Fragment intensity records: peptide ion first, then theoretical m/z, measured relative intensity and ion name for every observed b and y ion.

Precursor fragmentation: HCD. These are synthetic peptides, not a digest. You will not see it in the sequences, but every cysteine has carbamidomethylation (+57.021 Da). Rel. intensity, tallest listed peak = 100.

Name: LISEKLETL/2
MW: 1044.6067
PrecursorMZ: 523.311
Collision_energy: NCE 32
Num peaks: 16
132.10 16 y1
227.18 32 b2
233.15 16 y2
314.21 2 b3
443.25 1 b4
457.76 1 b8++
466.77 1 y8++
475.28 2 y4
571.34 7 b5
603.37 20 y5
684.43 3 b6
732.41 6 y6
813.47 6 b7
819.45 100 y7
914.52 7 b8
932.53 10 y8

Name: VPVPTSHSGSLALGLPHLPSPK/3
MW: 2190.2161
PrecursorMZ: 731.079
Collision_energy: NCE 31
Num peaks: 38
147.11 5 y1
197.13 78 b2
244.17 20 y2
296.20 18 b3
331.20 5 y3
339.70 10 y6++
388.23 40 y7++
428.25 52 y4
444.77 3 y8++
475.24 15 b10++
529.82 4 y10++
531.78 18 b11++
541.33 17 y5
565.34 4 y11++
567.30 30 b12++
623.84 7 b13++
652.35 19 b14++
678.39 8 y6
775.45 100 y7
805.95 5 y16++
825.95 5 b17++
849.47 5 y17++
888.53 6 y8
899.99 3 y18++
945.55 53 y9
948.52 70 y19++
974.54 4 b20++
998.05 10 y20++
1046.58 7 y21++
1058.64 17 y10
1062.56 4 b11
1129.67 13 y11
1133.59 12 b12
1246.68 3 b13
1303.70 10 b14
1386.81 5 y14
1416.78 9 b15
1473.84 3 y15

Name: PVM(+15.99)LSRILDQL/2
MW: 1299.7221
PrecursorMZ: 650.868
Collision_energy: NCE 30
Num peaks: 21
132.10 12 y1
197.13 100 b2
260.16 23 y2
344.16 69 b3
350.69 20 b6++
375.19 19 y3
407.24 23 b7++
457.25 11 b4
463.78 12 b8++
488.27 9 y4
521.29 81 b9++
585.32 57 b10++
700.38 12 b6
813.47 18 b7
844.49 50 y7
926.55 36 b8
957.57 75 y8
1041.58 81 b9
1104.61 98 y9
1169.63 13 b10
1203.68 18 y10